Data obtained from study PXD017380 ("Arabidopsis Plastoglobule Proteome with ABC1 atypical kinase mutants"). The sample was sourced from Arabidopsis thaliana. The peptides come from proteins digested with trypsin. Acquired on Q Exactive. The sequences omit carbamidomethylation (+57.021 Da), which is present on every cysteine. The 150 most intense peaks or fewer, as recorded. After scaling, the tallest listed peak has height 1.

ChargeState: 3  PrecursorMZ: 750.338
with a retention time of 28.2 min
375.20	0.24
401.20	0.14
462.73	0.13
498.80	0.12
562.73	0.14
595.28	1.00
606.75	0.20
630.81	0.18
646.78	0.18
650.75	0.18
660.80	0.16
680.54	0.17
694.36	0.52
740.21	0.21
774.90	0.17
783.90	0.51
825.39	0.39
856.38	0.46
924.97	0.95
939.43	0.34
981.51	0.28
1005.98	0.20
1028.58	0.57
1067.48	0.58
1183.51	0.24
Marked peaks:
| m/z | ion |
|---|---|
| 375.20 | y3 +NNK |
| 595.28 | y5 +GY |
| 825.39 | y7 +MV |
| 939.43 | y8 +N |
| 856.38 | b7 |
| 1067.48 | b9 +PN |
| 646.78 | b11-18^2 |
Peptide: YLTEHPDPNNENMVGYNNK (good)
Elemental formula: C96H141N27O34S | Intensity explained: 39% | Bond coverage: 6 of 18 | Order taken from the database: Y1-D7, P8-N9, N10-E11, M13-V14, G15-Y16, N17-K19